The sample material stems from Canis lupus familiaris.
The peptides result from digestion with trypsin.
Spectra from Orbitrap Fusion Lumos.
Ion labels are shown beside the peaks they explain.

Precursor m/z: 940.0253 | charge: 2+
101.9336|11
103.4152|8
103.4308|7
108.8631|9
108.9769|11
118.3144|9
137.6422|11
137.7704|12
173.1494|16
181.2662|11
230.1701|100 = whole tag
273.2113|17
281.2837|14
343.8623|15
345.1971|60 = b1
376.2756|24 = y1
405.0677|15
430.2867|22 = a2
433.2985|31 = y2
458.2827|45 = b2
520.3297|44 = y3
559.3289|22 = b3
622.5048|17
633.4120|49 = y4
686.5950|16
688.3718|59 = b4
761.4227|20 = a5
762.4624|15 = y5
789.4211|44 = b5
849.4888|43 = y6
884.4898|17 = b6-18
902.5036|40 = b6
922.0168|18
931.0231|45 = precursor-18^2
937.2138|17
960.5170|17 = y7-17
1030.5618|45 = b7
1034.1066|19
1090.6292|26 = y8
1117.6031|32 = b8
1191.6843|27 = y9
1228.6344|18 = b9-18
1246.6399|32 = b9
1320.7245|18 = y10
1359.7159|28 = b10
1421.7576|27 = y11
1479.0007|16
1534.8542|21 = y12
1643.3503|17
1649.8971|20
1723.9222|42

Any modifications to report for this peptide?
Yes. Mods: a TMT 6/10/11-plex tag on the N-terminus and a TMT 6/10/11-plex tag on K13.

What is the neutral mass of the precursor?
The value is 1878.036 Da, the product of (m/z − 1.00728) and 2.

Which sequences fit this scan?
[+229.1629]-DLTETLQSELSGK[+229.1629] - 0.99

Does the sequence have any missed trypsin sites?
No, none.

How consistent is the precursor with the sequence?
Referenced to the computed m/z of 940.0249, the error is +0.5 ppm.

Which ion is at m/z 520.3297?
The peak at m/z 520.3297 comes from y3, that is, the last 3 residues (SGK), charge 1+.

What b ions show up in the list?
b1, b2, b3, b4, b5, b6, b7, b8, b9 and b10.